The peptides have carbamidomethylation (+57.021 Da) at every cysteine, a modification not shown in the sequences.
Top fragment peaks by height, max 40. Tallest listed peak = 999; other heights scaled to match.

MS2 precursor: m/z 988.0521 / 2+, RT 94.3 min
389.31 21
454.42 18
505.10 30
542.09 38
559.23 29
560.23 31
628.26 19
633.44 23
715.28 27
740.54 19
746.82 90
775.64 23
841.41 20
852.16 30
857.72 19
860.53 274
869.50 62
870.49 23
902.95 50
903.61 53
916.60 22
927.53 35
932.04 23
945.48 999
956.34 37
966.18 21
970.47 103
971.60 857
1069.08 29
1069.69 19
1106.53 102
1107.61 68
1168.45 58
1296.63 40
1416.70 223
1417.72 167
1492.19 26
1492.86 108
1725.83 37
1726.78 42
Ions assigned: 505.10 [y(9)^2] | 1106.53 [y(10) +P] | 1416.70 [y(13) +PNV] | 902.95 [y(16)^2 +PYQ] | 559.23 [b(5)] | 869.50 [b(8) +PNV] | 1725.83 [b(16)] | 542.09 [b(5)-17] | 628.26 [a(6)] | 841.41 [a(8)] | 870.49 [b(8)+i] | 1107.61 [y(10)+i] | 1417.72 [y(13)+i] | 1726.78 [b(16)+i]
Plausible peptides:
1. IGPYQPNVPVGIDYVIPK(+6.02) - 75%

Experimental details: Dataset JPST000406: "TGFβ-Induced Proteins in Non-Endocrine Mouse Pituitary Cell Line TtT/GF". Biological source: Mus musculus. Cleavage enzyme: trypsin. Instrument for these spectra: LTQ Orbitrap. The fragment scans are low resolution (about ±0.5 m/z).